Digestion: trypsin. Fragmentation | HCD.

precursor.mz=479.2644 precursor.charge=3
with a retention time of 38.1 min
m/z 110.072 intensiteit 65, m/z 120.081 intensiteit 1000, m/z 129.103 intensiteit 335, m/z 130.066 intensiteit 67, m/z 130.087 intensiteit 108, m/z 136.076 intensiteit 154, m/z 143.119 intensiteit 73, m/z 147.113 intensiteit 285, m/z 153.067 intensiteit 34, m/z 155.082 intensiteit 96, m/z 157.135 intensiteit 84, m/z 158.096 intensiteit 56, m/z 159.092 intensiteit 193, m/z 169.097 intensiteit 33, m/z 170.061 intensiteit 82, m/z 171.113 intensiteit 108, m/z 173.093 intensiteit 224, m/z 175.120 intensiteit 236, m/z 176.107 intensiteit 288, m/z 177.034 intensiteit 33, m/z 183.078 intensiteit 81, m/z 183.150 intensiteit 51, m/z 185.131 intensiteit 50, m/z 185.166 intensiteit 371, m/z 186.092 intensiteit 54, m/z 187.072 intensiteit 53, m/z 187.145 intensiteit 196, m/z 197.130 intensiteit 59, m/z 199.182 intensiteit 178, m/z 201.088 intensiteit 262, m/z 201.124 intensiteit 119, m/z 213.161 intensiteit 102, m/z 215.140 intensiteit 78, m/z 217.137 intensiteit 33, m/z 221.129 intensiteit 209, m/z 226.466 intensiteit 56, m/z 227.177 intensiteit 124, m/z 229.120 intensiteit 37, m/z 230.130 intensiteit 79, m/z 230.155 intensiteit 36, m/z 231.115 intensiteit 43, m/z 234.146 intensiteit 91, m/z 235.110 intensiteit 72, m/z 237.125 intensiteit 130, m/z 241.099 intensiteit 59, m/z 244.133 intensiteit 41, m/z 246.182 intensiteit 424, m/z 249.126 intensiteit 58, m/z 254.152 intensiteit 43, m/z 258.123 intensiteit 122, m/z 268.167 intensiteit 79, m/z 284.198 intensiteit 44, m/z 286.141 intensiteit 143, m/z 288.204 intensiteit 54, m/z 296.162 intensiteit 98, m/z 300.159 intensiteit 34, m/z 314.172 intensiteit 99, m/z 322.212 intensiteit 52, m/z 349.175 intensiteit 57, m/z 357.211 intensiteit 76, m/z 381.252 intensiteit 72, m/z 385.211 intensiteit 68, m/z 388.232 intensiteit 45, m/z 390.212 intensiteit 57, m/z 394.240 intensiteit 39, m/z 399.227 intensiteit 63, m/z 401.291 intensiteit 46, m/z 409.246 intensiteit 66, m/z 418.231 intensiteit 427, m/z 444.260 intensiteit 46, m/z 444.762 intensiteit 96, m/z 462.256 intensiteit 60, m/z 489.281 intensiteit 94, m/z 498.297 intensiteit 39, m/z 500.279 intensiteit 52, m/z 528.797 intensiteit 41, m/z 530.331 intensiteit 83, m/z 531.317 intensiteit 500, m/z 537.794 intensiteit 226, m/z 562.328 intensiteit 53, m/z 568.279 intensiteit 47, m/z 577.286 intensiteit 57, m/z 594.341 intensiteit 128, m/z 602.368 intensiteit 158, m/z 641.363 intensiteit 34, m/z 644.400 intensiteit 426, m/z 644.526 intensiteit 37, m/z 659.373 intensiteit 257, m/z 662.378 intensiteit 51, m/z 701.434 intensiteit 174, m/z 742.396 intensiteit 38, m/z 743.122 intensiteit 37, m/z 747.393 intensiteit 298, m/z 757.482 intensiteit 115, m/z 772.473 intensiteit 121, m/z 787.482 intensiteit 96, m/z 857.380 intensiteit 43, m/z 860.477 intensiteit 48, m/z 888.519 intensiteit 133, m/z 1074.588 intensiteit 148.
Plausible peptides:
#1 FTLGETKEELLR: 0.99
Chemical formula: C64H106N16O21 | Calculated monoisotopic mass: 1434.7718 Da | Precursor mass error: -0.3 ppm | Backbone bonds with an ion: 9 of 11 | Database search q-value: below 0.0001
Peaks accounted for: 175.120 is y1+; 288.204 is y2+; 401.291 is y3+; 530.331 is y4+; 659.373 is y5+; 787.482 is y6+; 394.240 is y6++; 888.519 is y7+; 444.762 is y7++; 1074.588 is y9+; 537.794 is y9++; 594.341 is y10++; 249.126 is b2+; 158.096 is y1-NH3+; 641.363 is y5-H2O+; 500.279 is y8-H2O++; 528.797 is y9-H2O++; 231.115 is b2-H2O+; 221.129 is a2+; 300.159 is internal LGE; 120.081 is immonium F
Apparently also in the isolation window: EAILIGDVK/2 at m/z 479.28, with 147.113 is y1+; 201.088 is b2+; 246.182 is y2+; 314.172 is b3+; 418.231 is y4+; 531.317 is y5+; 644.400 is y6+; 757.482 is y7+